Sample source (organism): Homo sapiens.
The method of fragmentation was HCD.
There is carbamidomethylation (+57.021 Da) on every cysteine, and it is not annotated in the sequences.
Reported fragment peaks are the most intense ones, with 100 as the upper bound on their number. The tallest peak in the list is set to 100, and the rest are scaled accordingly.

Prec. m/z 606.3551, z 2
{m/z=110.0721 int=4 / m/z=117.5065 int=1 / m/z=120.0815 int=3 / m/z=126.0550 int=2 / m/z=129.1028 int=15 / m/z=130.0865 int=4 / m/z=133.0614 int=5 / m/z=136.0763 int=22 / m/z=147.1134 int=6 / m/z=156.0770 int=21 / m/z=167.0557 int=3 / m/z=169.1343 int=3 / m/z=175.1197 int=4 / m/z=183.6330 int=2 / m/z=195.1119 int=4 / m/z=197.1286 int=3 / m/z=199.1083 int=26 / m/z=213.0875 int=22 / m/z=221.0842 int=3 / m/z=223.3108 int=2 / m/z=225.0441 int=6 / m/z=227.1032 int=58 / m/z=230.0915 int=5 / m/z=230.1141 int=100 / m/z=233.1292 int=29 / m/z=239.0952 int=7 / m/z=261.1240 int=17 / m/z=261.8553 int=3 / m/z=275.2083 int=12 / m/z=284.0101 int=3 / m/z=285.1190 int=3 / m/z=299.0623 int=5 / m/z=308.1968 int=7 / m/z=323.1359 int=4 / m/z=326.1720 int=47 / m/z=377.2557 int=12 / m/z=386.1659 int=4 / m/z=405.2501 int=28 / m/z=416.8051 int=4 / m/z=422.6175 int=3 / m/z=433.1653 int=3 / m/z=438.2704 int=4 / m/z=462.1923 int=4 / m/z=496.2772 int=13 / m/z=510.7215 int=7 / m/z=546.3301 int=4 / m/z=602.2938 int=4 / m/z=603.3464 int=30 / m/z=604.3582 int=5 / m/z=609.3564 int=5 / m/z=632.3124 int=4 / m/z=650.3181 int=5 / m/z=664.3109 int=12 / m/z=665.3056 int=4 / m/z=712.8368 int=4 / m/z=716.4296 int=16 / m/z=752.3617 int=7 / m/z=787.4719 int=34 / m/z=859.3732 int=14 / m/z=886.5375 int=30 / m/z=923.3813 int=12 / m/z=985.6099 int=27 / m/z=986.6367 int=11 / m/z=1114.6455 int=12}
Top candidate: PEVVALGAAEKK
Assignment confidence: 99%
Competing matches: none found
PTMs: none; Elemental formula: C54H94N14O17; Bond coverage: 9 of 11; Species: Homo sapiens
Ions assigned:
129.1028 → y1-H2O
130.0865 → y1-NH3
147.1134 → y1
199.1083 → a2
227.1032 → b2
275.2083 → y2
326.1720 → b3
496.2772 → b5
546.3301 → y5
603.3464 → y6
609.3564 → b6
716.4296 → y7
787.4719 → y8
886.5375 → y9
985.6099 → y10
1114.6455 → y11